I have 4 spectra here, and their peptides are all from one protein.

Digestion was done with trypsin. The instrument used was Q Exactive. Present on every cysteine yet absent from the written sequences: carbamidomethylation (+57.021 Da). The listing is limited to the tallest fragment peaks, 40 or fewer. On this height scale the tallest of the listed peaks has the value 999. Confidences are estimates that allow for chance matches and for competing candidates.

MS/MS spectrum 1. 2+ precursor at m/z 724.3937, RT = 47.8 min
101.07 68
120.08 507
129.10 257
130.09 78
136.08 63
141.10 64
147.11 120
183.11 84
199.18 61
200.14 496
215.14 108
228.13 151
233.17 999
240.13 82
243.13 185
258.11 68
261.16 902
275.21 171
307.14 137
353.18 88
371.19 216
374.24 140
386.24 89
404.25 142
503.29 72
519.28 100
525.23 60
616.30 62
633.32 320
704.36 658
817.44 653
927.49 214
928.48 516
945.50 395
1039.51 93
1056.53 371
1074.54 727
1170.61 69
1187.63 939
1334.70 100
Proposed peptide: LFLEQLANDEKK, high, 99%
Annotated peaks: 101.07 (imm Q) | 120.08 (imm F) | 129.10 (y1-18) | 130.09 (y1-17) | 147.11 (y1) | 215.14 (internal LE-28) | 233.17 (a2) | 243.13 (internal LE) | 258.11 (internal EQ) | 261.16 (b2) | 275.21 (y2) | 353.18 (internal LEQ-18) | 371.19 (internal LEQ) | 374.24 (b3) | 386.24 (y3-18) | 404.25 (y3) | 503.29 (b4) | 519.28 (y4) | 616.30 (y5-17) | 633.32 (y5) | 704.36 (y6) | 817.44 (y7) | 927.49 (y8-18) | 928.48 (y8-17) | 945.50 (y8) | 1056.53 (y9-18) | 1074.54 (y9) | 1170.61 (y10-17) | 1187.63 (y10) | 1334.70 (y11)

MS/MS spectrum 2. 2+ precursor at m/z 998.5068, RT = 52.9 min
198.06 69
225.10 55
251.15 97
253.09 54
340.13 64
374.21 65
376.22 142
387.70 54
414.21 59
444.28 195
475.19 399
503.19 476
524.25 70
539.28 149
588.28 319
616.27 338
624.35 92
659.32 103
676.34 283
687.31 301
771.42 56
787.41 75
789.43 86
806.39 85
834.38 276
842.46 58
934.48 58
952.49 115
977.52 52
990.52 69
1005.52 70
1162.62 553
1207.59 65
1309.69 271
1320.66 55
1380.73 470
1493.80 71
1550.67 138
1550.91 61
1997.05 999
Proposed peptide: YSDHIAFPIYLHYTQK, high, 99%
Annotated peaks: 225.10 (internal DH-28) | 251.15 (internal HI) | 253.09 (internal DH) | 340.13 (internal SDH) | 374.21 (internal PIY) | 376.22 (y3) | 414.21 (internal YLH) | 475.19 (a4) | 503.19 (b4) | 539.28 (y4) | 588.28 (a5) | 616.27 (b5) | 624.35 (internal PIYLH) | 659.32 (y5-17) | 676.34 (y5) | 687.31 (b6) | 771.42 (y6-18) | 787.41 (internal PIYLHY) | 789.43 (y6) | 806.39 (a7) | 834.38 (b7) | 934.48 (y7-18) | 952.49 (y7) | 1162.62 (y9) | 1207.59 (b10) | 1309.69 (y10) | 1320.66 (b11) | 1380.73 (y11) | 1493.80 (y12)

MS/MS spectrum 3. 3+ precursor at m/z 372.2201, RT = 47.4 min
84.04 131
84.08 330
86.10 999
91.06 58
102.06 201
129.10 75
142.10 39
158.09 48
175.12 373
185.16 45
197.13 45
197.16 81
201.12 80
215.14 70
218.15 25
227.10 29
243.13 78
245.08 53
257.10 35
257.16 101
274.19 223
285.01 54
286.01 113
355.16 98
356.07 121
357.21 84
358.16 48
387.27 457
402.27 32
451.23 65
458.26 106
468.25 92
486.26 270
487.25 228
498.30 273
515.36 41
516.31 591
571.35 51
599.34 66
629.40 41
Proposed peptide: KDELLELVR, high, 99%
Annotated peaks: 84.04 (imm E-18) | 84.08 (imm K-17) | 86.10 (imm L/I) | 102.06 (imm E) | 158.09 (y1-17) | 175.12 (y1) | 215.14 (internal EL-28) | 227.10 (b2-17) | 243.13 (internal EL) | 245.08 (internal DE) | 257.16 (y2-17) | 274.19 (y2) | 355.16 (b3-18) | 358.16 (internal DEL) | 387.27 (y3) | 458.26 (a4) | 468.25 (b4-18) | 486.26 (b4) | 498.30 (y4-18) | 516.31 (y4) | 571.35 (a5) | 599.34 (b5) | 629.40 (y5)

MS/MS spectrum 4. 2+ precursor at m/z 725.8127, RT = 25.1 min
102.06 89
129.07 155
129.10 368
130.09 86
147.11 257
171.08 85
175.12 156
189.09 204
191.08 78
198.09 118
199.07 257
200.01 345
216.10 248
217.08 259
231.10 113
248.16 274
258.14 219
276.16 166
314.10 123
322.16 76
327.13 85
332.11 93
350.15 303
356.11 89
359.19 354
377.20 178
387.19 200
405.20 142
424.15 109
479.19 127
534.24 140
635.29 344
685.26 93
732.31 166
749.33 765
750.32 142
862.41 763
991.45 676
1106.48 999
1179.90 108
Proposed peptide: AGSEDELNTEEEK, high, 99%
Annotated peaks: 102.06 (imm E) | 129.07 (b2) | 129.10 (y1-18) | 130.09 (y1-17) | 147.11 (y1) | 189.09 (internal SE-28) | 198.09 (b3-18) | 199.07 (internal SE-18) | 216.10 (b3) | 217.08 (internal SE) | 231.10 (internal TE) | 258.14 (y2-18) | 276.16 (y2) | 314.10 (internal SED-18) | 327.13 (b4-18) | 332.11 (internal SED) | 387.19 (y3-18) | 405.20 (y3) | 534.24 (y4) | 635.29 (y5) | 732.31 (y6-17) | 749.33 (y6) | 862.41 (y7) | 991.45 (y8) | 1106.48 (y9)

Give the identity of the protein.
Chaperone protein HtpG (htpG, A0AAE6M825, Treponema phagedenis).

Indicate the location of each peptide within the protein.
LFLEQLANDEKK (101-112), YSDHIAFPIYLHYTQK (206-221), KDELLELVR (405-413), AGSEDELNTEEEK (499-511).

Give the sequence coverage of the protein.
The covered part amounts to 50 of 638 residues (8%).